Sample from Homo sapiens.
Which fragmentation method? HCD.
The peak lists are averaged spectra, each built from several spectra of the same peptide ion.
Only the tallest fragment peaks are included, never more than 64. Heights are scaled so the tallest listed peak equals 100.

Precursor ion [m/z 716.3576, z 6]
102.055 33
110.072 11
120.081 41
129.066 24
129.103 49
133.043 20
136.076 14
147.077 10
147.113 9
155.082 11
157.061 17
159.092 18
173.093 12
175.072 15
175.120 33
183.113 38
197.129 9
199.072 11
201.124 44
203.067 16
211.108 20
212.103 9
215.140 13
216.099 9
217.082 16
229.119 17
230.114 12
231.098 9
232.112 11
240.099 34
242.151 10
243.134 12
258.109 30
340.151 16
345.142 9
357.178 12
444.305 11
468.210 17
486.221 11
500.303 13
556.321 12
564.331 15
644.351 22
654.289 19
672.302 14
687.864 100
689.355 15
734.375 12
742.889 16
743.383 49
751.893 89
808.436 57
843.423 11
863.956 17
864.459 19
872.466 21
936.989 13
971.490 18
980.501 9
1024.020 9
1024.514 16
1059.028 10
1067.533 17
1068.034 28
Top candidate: EVEQWFATQTEELNKQVVSSSEQLQSC[Carbamidomethyl]QAEIIELRR [90%]
Modified residues: carbamidomethylation on C27
Calculated mass: 4292.1019 Da
Explained intensity: 84%
Backbone bonds with an ion: 16 of 35
Taxon: Homo sapiens
Interpreted peaks:
175.120  y1
444.305  y3
500.303  y8++
564.331  y9++
644.351  y10++
687.864  y11++
751.893  y12++
808.436  y13++
872.466  y14++
936.989  y15++
980.501  y16++
1024.020  y17++
1067.533  y18++
229.119  b2
486.221  b4
672.302  b5
556.321  y4-NH3
742.889  y12-H2O++
743.383  y12-NH3++
863.956  y14-NH3++
971.490  y16-H2O++
1059.028  y18-NH3++
211.108  b2-H2O
340.151  b3-H2O
468.210  b4-H2O
654.289  b5-H2O
102.055  a1
201.124  a2
147.077  int SS-CO
155.082  int AT-H2O
157.061  int SS-H2O
173.093  int AT
175.072  int SS
199.072  int SE-H2O
212.103  int TQ-H2O
215.140  int EL-CO
216.099  int QS
217.082  int SE
230.114  int TQ
231.098  int TE
240.099  int EQ-H2O
242.151  int QL
243.134  int EL
258.109  int EQ
345.142  int SEQ
357.178  int VEQ
120.081  Imm-F
133.043  Imm-C(cam)
159.092  Imm-W
864.459  y14-NH3++ isotope
1024.514  y17++ isotope
1068.034  y18++ isotope